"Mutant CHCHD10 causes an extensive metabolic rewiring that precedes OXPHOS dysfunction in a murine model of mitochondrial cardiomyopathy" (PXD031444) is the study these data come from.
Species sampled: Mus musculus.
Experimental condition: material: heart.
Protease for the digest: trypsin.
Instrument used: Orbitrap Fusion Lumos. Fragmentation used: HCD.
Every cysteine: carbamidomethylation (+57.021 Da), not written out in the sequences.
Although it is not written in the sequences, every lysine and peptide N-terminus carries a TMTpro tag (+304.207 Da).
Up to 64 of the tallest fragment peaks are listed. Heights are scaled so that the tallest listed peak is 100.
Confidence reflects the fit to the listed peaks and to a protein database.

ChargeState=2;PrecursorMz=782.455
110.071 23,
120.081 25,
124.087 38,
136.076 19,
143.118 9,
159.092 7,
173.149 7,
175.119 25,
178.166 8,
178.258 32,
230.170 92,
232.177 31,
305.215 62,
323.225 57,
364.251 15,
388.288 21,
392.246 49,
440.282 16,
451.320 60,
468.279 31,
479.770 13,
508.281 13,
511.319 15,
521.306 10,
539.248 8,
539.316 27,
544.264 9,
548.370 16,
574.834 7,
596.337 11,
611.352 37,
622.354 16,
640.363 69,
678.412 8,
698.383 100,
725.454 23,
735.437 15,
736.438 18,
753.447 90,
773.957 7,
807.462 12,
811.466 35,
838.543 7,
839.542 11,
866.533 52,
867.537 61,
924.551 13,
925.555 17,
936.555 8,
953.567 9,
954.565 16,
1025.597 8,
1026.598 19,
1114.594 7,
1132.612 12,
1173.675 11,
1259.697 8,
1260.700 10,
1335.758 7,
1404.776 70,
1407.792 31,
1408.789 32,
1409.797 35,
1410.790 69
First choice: SFTLISCK
How sure: confident
Chemical formula: C58[13C]14H120N12[15N]4O19S
Monoisotopic mass: 1562.8987 Da
Explained intensity: 43%
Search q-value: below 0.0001
Protein match: Carnitine O-palmitoyltransferase 1, muscle isoform (Cpt1b, Q924X2)
Position in protein: 456-463
Protein's organism: Mus musculus
Order not fixed by the main ion series: none
Peak identities:
y1 451.320
y2 611.352
y3 698.383
y4 811.466
y5 924.551
y6 1025.597
b1 392.246
b2 539.316
b3 640.363
b4 753.447
b5 866.533
b6 953.567
b2-H2O 521.306
b3-H2O 622.354
b4-H2O 735.437
a1 364.251
a2 511.319
a4 725.454
F immonium 120.081
intact tag 305.215